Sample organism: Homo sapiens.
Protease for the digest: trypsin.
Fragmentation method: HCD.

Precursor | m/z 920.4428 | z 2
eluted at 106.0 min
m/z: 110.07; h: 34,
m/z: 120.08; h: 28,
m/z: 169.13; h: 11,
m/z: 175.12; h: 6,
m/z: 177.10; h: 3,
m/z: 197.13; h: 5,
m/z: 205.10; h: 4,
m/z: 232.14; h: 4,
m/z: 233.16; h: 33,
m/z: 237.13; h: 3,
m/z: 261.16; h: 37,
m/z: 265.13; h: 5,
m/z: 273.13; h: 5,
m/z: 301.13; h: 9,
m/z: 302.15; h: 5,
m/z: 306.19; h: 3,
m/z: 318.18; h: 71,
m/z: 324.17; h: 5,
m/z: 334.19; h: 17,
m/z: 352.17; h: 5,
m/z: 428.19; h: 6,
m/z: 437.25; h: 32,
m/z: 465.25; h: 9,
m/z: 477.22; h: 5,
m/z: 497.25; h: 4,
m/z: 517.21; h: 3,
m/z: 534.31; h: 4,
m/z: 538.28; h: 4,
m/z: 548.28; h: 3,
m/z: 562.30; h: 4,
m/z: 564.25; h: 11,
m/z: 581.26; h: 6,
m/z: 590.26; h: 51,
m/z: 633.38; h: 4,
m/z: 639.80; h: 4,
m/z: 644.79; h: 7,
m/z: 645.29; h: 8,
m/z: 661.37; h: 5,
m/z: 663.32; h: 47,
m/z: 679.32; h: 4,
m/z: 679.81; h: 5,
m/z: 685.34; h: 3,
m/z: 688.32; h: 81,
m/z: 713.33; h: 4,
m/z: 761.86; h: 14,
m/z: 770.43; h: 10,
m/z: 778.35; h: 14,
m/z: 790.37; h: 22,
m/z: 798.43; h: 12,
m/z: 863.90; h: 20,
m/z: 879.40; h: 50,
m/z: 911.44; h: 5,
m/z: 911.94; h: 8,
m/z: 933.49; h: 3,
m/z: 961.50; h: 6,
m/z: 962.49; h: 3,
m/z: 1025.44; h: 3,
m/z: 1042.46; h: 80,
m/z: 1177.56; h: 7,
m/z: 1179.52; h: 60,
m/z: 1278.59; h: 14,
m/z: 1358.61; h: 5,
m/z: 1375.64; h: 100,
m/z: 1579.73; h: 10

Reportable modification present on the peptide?
No, none.

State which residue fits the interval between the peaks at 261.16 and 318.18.
The gap is 57.02, which matches glycine (G), residue mass 57.02.

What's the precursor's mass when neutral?
1838.871 Da [(m/z − 1.00728) × 2].

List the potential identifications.
* IFGFPVHYTDVSNMGR (prob. 99%)

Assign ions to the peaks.
110.07 → H immonium
120.08 → F immonium
169.13 → int. PV-CO
175.12 → y1+
177.10 → int. FG-CO
197.13 → int. PV
205.10 → int. FG
232.14 → y2+
233.16 → a2+
237.13 → int. VH
261.16 → b2+
273.13 → int. HY-CO
301.13 → int. HY
302.15 → int. GFP
318.18 → b3+
334.19 → int. PVH
352.17 → int. FGF
437.25 → a4+
465.25 → b4+
477.22 → y4+
497.25 → int. PVHY
517.21 → int. HYTD
534.31 → a5+
562.30 → b5+
564.25 → y5+
581.26 → y10-H2O++
590.26 → y10++
633.38 → a6+
639.80 → y11++
661.37 → b6+
663.32 → y6+
679.32 → y12-H2O++
679.81 → y12-NH3++
688.32 → y12++
713.33 → int. PVHYTD
761.86 → y13++
770.43 → a7+
778.35 → y7+
790.37 → y14++
798.43 → b7+
863.90 → y15++
879.40 → y8+
911.44 → prec-H2O++
911.94 → prec-NH3++
933.49 → a8+
961.50 → b8+
1025.44 → y9-NH3+
1042.46 → y9+
1177.56 → b10+
1179.52 → y10+
1278.59 → y11+
1358.61 → y12-NH3+
1375.64 → y12+
1579.73 → y14+

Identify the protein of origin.
DNA (cytosine-5)-methyltransferase 3B (DNMT3B, Q9UBC3), residues 808 to 823.

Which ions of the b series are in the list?
b2, b3, b4, b5, b6, b7, b8 and b10.

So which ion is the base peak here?
Peak m/z 1375.64 -> y12+: the last 12 residues (PVHYTDVSNMGR), charge 1+.